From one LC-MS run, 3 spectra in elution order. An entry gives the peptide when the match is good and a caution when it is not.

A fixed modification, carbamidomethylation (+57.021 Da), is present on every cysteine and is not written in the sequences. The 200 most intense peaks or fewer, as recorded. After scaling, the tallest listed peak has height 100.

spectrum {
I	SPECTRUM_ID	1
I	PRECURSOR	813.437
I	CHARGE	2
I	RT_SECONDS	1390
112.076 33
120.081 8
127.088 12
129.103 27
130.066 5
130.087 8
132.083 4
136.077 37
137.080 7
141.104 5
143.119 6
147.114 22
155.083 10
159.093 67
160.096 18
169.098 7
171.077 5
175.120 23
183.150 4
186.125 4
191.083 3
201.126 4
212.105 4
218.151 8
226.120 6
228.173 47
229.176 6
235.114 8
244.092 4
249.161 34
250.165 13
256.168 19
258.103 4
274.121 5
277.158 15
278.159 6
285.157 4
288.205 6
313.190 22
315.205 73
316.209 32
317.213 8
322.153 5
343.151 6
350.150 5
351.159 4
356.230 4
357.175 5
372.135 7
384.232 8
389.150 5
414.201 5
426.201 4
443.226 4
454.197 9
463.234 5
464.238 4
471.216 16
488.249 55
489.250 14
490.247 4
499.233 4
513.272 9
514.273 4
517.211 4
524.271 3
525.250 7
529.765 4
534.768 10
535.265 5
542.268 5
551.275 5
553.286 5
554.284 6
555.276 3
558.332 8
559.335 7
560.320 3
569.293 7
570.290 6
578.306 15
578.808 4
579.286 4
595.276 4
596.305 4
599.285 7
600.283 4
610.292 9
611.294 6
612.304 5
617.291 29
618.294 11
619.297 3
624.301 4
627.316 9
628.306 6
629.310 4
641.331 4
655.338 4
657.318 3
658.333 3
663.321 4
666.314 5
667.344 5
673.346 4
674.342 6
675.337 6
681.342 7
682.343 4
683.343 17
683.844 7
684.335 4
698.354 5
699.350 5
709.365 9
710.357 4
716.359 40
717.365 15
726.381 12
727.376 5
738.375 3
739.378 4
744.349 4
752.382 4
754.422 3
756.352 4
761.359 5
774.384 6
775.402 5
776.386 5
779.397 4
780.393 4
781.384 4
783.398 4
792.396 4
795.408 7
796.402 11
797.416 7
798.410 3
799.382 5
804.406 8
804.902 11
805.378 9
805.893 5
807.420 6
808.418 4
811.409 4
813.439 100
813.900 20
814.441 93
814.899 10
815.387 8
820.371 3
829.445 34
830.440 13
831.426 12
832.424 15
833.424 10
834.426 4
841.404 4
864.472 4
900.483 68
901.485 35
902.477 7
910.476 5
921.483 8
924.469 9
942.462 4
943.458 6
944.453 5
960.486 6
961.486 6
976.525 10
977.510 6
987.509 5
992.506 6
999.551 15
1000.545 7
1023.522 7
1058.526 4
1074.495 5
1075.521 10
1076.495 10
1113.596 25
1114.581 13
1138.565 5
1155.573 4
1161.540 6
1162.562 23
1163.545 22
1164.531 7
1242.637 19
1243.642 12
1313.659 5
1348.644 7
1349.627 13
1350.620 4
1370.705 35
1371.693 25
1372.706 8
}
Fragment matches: 129.103 a1+, 175.120 y1+, 228.173 a2+, 229.176 a2+ isotope, 244.092 int(EN), 256.168 b2+, 285.157 int(NVA), 313.190 b3+, 356.230 a4+, 384.232 b4+, 414.201 int(AENV), 471.216 y4-NH3+, 488.249 y4+, 489.250 y4+ isotope, 513.272 b5+, 514.273 b5+ isotope, 599.285 y5-H2O+, 600.283 y5-H2O+ isotope, 610.292 b6-NH3+, 611.294 b6-NH3+ isotope, 617.291 y5+, 618.294 y5+ isotope, 619.297 y5+ 2nd isotope, 627.316 b6+, 698.354 y6-H2O+, 709.365 b7-NH3+, 716.359 y6+, 717.365 y6+ isotope, 726.381 b7+, 779.397 b8-H2O+, 780.393 b8-NH3+, 797.416 b8+, 829.445 y7+, 900.483 y8+, 901.485 y8+ isotope, 999.551 y9+, 1113.596 y10+, 1242.637 y11+, 1243.642 y11+ isotope, 1313.659 y12+, 1370.705 y13+
Hits: {"K(fo)VGAENVAIVEPSER": "fair, 75%", "none of these": "speculative, 25%"}

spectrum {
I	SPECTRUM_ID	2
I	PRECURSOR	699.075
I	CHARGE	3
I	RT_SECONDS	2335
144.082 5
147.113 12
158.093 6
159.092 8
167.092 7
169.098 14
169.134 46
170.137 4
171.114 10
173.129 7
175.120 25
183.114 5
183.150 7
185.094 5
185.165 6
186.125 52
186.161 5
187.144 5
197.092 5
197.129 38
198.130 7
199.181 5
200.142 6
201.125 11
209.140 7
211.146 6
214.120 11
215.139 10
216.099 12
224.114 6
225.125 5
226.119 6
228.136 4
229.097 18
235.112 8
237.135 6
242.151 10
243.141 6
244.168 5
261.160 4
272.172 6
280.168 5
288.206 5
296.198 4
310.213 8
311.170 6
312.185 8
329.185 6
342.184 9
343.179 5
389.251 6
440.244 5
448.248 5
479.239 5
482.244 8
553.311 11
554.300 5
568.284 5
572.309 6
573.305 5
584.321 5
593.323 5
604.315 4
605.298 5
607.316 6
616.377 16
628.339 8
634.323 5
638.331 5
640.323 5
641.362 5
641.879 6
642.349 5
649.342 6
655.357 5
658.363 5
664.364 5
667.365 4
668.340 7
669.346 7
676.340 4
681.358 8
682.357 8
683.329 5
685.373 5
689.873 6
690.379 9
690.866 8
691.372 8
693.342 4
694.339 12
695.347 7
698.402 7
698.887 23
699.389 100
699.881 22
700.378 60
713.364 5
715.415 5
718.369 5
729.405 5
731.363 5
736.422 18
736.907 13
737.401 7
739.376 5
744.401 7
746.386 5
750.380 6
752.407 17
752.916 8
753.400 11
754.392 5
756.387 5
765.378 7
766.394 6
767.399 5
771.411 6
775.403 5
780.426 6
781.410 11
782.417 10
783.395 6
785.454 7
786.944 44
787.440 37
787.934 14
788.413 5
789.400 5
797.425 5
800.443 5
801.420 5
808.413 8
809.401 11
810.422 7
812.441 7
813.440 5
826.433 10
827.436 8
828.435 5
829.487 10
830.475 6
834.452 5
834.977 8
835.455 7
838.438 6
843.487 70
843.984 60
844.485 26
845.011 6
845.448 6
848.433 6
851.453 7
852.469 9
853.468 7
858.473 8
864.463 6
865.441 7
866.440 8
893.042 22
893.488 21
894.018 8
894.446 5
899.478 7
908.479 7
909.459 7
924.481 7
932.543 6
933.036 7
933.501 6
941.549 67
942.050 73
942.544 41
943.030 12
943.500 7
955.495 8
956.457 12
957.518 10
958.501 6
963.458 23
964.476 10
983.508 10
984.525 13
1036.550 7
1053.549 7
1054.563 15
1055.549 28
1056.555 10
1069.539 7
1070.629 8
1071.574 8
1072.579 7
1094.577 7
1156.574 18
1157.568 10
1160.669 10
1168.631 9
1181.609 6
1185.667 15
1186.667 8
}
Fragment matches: 158.093 y1-NH3+, 175.120 y1+, 186.125 a2+, 197.092 b2-NH3+, 214.120 b2+, 288.206 y2+, 296.198 int(VPV), 310.213 int(PVI), 311.170 b3+, 329.185 int(NIT), 389.251 y3+, 616.377 y5+, 664.364 b7-NH3+, 736.422 y13++, 786.944 y14++, 787.440 y14++ isotope, 829.487 y7+, 834.977 y15-NH3++, 843.487 y15++, 843.984 y15++ isotope, 844.485 y15++ 2nd isotope, 932.543 y17-H2O++, 941.549 y17++, 942.050 y17++ isotope, 942.544 y17++ 2nd isotope, 1070.629 y9+, 1168.631 y10-NH3+, 1185.667 y10+, 1186.667 y10+ isotope
Hits: {"NVPVITGSK(me)DLQNVNITLR": "good, 85%", "none of these": "speculative, 15%"}
Bonds covered: 12 of 18 | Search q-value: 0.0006 | Order taken from the database: N1-V2, G7-K9, L11-Q12, N13-V14, N15-I16

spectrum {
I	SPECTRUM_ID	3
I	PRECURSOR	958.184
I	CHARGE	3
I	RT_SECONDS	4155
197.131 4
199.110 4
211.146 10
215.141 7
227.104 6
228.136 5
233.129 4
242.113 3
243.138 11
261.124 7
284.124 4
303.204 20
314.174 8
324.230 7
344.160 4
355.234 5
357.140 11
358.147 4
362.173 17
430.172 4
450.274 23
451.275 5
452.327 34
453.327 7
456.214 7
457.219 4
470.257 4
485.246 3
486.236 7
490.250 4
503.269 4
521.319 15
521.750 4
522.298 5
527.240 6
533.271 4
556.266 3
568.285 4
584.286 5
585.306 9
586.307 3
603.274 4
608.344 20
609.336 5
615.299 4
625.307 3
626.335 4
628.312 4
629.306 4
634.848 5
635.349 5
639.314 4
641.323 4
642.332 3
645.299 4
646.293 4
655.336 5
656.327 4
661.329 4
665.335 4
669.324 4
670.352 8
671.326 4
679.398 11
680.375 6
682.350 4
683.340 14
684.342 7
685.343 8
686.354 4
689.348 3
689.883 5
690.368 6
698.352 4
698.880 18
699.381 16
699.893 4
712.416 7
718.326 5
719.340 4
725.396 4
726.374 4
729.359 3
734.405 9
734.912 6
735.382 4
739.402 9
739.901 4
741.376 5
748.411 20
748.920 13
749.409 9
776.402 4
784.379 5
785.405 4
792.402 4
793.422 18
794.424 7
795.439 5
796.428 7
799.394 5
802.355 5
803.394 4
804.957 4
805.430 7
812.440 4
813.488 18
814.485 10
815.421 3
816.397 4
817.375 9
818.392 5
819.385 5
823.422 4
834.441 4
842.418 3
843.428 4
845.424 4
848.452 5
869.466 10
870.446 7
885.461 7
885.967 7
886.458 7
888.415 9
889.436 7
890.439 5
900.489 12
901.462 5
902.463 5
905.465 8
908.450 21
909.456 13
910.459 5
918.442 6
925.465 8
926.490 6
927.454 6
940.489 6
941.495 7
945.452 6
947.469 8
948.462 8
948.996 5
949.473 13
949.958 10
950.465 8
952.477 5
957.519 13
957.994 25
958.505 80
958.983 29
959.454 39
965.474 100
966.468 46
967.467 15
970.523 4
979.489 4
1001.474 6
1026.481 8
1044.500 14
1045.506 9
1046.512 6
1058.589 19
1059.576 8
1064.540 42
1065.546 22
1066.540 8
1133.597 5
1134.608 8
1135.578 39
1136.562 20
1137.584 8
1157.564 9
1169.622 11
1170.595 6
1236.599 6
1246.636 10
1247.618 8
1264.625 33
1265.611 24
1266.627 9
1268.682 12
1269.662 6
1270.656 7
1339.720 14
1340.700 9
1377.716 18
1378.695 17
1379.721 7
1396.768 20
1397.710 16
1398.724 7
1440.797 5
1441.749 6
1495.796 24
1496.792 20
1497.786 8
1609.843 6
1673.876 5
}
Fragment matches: 199.110 int(TP), 211.146 int(PL), 228.136 int(VAG), 233.129 int(PY-CO), 242.113 int(PGS), 261.124 int(PY), 303.204 y2+, 314.174 int(IEA), 324.230 int(PLL), 344.160 int(NASA), 357.140 int(PGSD), 362.173 int(PYT), 450.274 y3+, 451.275 y3+ isotope, 452.327 b4+, 453.327 b4+ isotope, 456.214 int(PGSDV), 457.219 int(PGSDV) isotope, 521.319 y4+, 568.285 y11++, 585.306 b11++, 608.344 y5+, 626.335 b12-NH3++, 634.848 b12++, 635.349 b12++ isotope, 689.348 y13++, 689.883 b14-H2O++, 690.368 b14-NH3++, 698.880 b14++, 699.381 b14++ isotope, 739.402 b15-H2O++, 739.901 b15-H2O++ isotope, 748.411 b15++, 776.402 y7-NH3+, 793.422 y7+, 794.424 y7+ isotope, 796.428 b16-NH3++, 804.957 b16++, 813.488 b7+, 814.485 b7+ isotope, 869.466 b17++, 901.462 y18-NH3++, 908.450 y8+, 909.456 y8+ isotope, 910.459 y8+ 2nd isotope, 947.469 y9-H2O+, 948.462 y9-NH3+, 965.474 y9+, 1064.540 y10+, 1065.546 y10+ isotope, 1135.578 y11+, 1169.622 b11+, 1247.618 y12-NH3+, 1264.625 y12+, 1268.682 b12+, 1339.720 b13+, 1377.716 y13+, 1379.721 b14-NH3+, 1396.768 b14+, 1495.796 b15+, 1496.792 b15+ isotope, 1497.786 b15+ 2nd isotope
Hits: {"KPLLPYTPGSDVAGVIEAVGDNASAFK(fo)K": "good, 85%", "none of these": "speculative, 15%"}
Bonds covered: 17 of 27 | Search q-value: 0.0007 | Order taken from the database: K1-L4, P5-T7, P8-D11, N22-A23, K27-K28

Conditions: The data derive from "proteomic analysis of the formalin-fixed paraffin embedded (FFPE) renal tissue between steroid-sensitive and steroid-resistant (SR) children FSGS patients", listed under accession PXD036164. Sample origin: Homo sapiens. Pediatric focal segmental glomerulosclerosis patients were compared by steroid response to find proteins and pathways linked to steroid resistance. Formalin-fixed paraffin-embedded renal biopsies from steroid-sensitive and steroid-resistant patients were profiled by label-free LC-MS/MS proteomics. For digestion, trypsin was used. Mass spectrometer Q Exactive HF, fragmentation HCD.